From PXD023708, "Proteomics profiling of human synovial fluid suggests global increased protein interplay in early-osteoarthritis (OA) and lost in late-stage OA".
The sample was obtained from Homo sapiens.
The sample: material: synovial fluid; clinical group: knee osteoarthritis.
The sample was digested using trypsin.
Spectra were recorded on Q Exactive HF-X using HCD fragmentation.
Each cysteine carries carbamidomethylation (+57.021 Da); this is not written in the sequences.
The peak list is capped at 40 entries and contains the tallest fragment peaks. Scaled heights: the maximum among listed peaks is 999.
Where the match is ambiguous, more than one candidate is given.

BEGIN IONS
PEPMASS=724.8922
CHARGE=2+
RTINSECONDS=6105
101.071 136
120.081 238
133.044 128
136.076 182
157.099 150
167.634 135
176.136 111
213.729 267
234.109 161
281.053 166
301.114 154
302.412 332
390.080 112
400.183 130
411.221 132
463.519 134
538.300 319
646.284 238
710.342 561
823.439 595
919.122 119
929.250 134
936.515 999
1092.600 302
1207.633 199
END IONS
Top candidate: GALDGVILGDYLSR [90%]
Elemental formula: C64H105N17O21
Calculated monoisotopic mass: 1447.7671 Da
Error: +1.9 ppm
Intensity explained: 56%
Bond coverage: 6 of 13
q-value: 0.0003
Organism: Homo sapiens
Specificity: one end was not made by the enzyme
Order taken from the database: G1-L3, G5-V6, G9-D10, Y11-R14
Fragment annotation:
* 538.300 = y4
* 710.342 = y6 +GD
* 823.439 = y7 +L
* 936.515 = y8 +I
* 1092.600 = y10 +GV
* 1207.633 = y11 +D
* 101.071 = a2
* 157.099 = internal-GV
* 136.076 = Imm-Y